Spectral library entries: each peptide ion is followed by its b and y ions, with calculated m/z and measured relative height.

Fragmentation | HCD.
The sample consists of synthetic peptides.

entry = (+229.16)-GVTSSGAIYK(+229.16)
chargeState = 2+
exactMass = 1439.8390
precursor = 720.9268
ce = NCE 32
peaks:
(287.19,0.46) b1
(376.28,0.85) y1
(386.26,0.84) b2
(487.31,0.41) b3
(539.34,1.00) y2
(574.34,0.34) b4
(652.42,0.24) y3
(661.37,0.40) b5
(718.39,0.23) b6
(723.46,0.17) y4
(780.48,0.48) y5
(789.43,0.73) b7
(867.51,0.34) y6
(902.51,0.78) b8
(954.55,0.45) y7
(1055.59,0.64) y8
(1065.58,0.32) b9
(1154.66,0.13) y9
END

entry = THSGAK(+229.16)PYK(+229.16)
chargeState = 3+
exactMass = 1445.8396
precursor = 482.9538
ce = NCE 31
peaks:
(239.11,0.33) b2
(326.15,0.03) b3
(376.28,0.11) y1
(406.23,0.10) b6 2+
(454.20,0.01) b5
(497.33,0.05) y4 2+
(532.85,0.03) y5 2+
(536.29,0.01) b8 2+
(561.36,0.27) y6 2+
(604.87,1.00) y7 2+
(636.39,0.20) y3
END

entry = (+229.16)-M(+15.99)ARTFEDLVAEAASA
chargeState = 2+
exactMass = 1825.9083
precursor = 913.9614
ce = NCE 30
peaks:
(177.09,0.11) y2
(248.12,0.04) y3
(319.16,0.02) y4
(448.20,0.02) y5
(519.24,0.03) y6
(548.77,0.24) b7 2+
(605.31,0.14) b8 2+
(654.84,0.31) b9 2+
(690.36,0.35) b10 2+
(754.88,0.97) b11 2+
(790.40,1.00) b12 2+
(825.92,0.74) b13 2+
(869.44,0.25) b14 2+
(1096.53,0.07) b7
(1209.61,0.04) b8
(1308.68,0.06) b9
(1379.72,0.05) b10
END